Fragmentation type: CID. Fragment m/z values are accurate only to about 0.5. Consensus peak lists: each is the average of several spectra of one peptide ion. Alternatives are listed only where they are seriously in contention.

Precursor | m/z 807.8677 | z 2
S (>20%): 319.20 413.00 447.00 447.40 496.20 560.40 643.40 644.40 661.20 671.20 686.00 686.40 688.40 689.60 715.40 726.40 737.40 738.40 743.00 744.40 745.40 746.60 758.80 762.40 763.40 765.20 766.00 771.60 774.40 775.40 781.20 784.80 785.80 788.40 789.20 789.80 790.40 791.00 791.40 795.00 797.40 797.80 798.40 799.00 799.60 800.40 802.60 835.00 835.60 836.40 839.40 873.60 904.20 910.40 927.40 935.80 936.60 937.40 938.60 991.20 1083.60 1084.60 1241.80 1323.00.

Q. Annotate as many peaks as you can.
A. y(3) at 319.20; y(4) at 447.40; y(5) at 560.40; b(6)-H2O at 661.20; y(12)^2+ at 686.00; y(6) at 688.40; y(6) iso1 at 689.60; precursor-H2O^2+ at 799.00; y(7) at 835.60; y(7) iso1 at 836.40; b(8)-NH3 at 910.40; b(8) at 927.40; y(8) at 936.60; y(8) iso1 at 937.40; y(9) at 1083.60; y(9) iso1 at 1084.60; y(11) at 1241.80

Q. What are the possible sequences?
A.
  EDEGTFTFQLQDGK, probability 99%

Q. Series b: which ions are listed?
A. b8.

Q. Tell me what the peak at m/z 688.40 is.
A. Peak m/z 688.40 -> y(6): the last 6 residues (QLQDGK), charge 1+.

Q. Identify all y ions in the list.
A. y3, y4, y5, y6, y7, y8, y9, y11 and y12.